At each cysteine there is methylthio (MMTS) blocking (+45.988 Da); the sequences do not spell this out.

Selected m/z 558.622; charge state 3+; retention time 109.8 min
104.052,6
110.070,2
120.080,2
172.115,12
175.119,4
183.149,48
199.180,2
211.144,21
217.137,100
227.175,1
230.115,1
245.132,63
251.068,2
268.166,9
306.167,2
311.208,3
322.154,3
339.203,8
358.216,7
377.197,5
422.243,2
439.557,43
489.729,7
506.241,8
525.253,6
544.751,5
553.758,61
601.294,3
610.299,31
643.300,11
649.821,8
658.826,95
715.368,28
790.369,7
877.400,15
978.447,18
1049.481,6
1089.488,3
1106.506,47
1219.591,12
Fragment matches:
imm(M): 104.052
imm(H): 110.070
imm(F): 120.080
y1+: 175.119
internal-LP-CO: 183.149
internal-IL-CO: 199.180
internal-LP: 211.144
a2+: 217.137
internal-IL: 227.175
internal-GAT: 230.115
b2+: 245.132
internal-PIG: 268.166
y5++: 322.154
internal-PIGA: 339.203
b3+: 358.216
y3+: 377.197
y8++: 489.729
y4+: 506.241
y10-H2O++: 544.751
y10++: 553.758
y11-H2O++: 601.294
y11++: 610.299
y5+: 643.300
y12-H2O++: 649.821
y12++: 658.826
y13++: 715.368
y6+: 790.369
y7+: 877.400
y8+: 978.447
y9+: 1049.481
y10-NH3+: 1089.488
y10+: 1106.506
y11+: 1219.591
Ranking:
* MILPIGATSFHEAMR | very strong
Elemental formula: C74H120N20O20S2; Intensity explained: 90%; Protein match: Enolase (HPBE_LOCUS19274, A0A183GB30); Location: 169-183; Observed mass: 1672.844 Da; Order not shown by the fragments: M1-I2, A13-M14

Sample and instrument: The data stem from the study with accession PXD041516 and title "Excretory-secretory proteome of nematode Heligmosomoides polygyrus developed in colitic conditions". The sample analysed here came from Heligmosomoides polygyrus bakeri. The sample: material: excretory-secretory products; time: L4 stage (6 days post infection). Peptides were generated by digestion with trypsin. Instrument for these spectra: LTQ Orbitrap Elite.